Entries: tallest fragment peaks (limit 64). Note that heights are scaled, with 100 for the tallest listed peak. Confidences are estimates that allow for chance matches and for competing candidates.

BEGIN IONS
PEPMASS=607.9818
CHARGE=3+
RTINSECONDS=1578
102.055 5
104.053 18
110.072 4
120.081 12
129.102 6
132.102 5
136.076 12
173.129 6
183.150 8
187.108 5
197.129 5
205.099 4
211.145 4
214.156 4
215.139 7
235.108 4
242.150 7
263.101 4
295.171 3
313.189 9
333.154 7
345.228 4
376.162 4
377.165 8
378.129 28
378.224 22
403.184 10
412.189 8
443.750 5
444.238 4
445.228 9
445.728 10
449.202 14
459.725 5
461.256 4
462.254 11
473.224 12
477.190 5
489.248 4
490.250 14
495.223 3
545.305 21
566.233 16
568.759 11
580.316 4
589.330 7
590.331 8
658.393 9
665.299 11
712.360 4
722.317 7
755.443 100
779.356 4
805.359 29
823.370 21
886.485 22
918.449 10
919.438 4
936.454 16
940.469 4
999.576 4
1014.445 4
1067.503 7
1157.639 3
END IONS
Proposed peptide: HANNEVGTIMPIAEIGR 0.99
PTMs: none; Monoisotopic mass: 1820.9203 Da; Precursor error: +1.8 ppm; Matched intensity: 61%; Cleavages seen: 9 of 16; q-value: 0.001; Observed mass: 1820.924 Da; Peptide ends: one end was not made by the enzyme
Peak annotations:
755.443 y7+
805.359 b8-H2O+
378.224 y7++
886.485 y8+
545.305 y5+
823.370 b8+
104.053 immonium M
936.454 b9+
566.233 b5+
665.299 b6+
403.184 b8-H2O++
918.449 b9-H2O+
658.393 y6+
183.150 internal PI-CO
412.189 b8++
1067.503 b10+
215.139 internal TI
333.154 b6++
722.317 b7+
459.725 b9-H2O++
443.750 y8++
197.129 internal TI-H2O
102.055 immonium E
919.438 b9-NH3+
345.228 y3+
211.145 internal PI
999.576 y9+
110.072 immonium H
1157.639 y11+

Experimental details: Sample conditions: organism: Desulfofundulus kuznetsovii; strain: TPOSR; material: cells; genotype: wild type; treatment: electron donor: lactate (control); dose: 20 mM; time: mid-exponential phase; setting: 55 °C. Proteolytic enzyme: trypsin. The mass spectrometer used was Orbitrap Exploris 480, with HCD as the fragmentation method.